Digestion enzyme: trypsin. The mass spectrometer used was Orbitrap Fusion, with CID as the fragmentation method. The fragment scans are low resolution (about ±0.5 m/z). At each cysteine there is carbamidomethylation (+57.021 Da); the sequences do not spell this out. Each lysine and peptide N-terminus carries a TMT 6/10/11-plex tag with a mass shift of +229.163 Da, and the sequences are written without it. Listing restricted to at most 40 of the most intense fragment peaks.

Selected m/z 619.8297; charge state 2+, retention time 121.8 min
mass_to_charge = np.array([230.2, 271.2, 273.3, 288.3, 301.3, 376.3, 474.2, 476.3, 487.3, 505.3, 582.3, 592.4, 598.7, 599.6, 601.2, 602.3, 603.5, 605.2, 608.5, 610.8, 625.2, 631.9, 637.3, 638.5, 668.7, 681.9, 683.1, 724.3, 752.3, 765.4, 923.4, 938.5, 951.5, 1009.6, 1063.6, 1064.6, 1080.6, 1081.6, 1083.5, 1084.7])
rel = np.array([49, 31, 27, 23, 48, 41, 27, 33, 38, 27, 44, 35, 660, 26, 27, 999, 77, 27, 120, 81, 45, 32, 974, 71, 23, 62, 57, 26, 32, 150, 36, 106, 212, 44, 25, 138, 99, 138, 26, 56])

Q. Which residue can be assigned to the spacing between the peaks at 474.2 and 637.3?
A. With a residue mass of 163.1, tyrosine (Y) matches the gap of 163.1.

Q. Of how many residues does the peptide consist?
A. The peptide has 7 residues.

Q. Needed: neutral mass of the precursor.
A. A neutral mass of 1237.645 Da follows from (m/z − 1.00728) × 2.

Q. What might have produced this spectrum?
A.
1) AWDYWLR (0.99)

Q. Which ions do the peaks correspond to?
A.
602.3: b3
637.3: y4
951.5: b5
765.4: b4
1064.6: b6
938.5: y6
610.8: precursor-H2O 2+
603.5: b3 M+1
638.5: y4 M+1
301.3: b1
487.3: b2
271.2: y2-NH3
273.3: a1
474.2: y3
288.3: y2

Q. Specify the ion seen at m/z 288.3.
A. Peak m/z 288.3 -> y2: the last 2 residues (LR), charge 1+.